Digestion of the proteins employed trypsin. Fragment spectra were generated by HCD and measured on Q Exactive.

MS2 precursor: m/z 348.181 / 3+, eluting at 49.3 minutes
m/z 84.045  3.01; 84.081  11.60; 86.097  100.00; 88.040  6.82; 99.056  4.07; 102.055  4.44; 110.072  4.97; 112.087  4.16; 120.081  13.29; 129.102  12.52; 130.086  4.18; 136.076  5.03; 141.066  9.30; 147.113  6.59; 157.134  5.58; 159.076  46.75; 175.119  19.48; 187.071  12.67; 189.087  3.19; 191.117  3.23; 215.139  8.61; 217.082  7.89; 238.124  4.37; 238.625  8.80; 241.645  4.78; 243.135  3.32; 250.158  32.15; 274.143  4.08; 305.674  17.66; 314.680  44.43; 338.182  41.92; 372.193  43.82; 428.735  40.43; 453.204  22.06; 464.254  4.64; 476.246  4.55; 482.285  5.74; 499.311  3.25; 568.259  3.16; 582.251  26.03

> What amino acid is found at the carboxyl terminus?
R = arginine.

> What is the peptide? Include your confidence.
DAIDEPARR - 99%

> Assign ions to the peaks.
{"175.119": "y1", "499.311": "y4", "250.158": "y4^2", "314.680": "y5^2", "372.193": "y6^2", "428.735": "y7^2", "464.254": "y8^2", "187.071": "b2", "482.285": "y4-NH3", "241.645": "y4-NH3^2", "305.674": "y5-H2O^2", "88.040": "a1", "159.076": "a2", "84.045": "immonium E-H2O", "86.097": "immonium L/I", "102.055": "immonium E", "112.087": "immonium R-NH3"}

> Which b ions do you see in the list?
b2.

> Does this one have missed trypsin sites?
1; cleavage was missed after R8.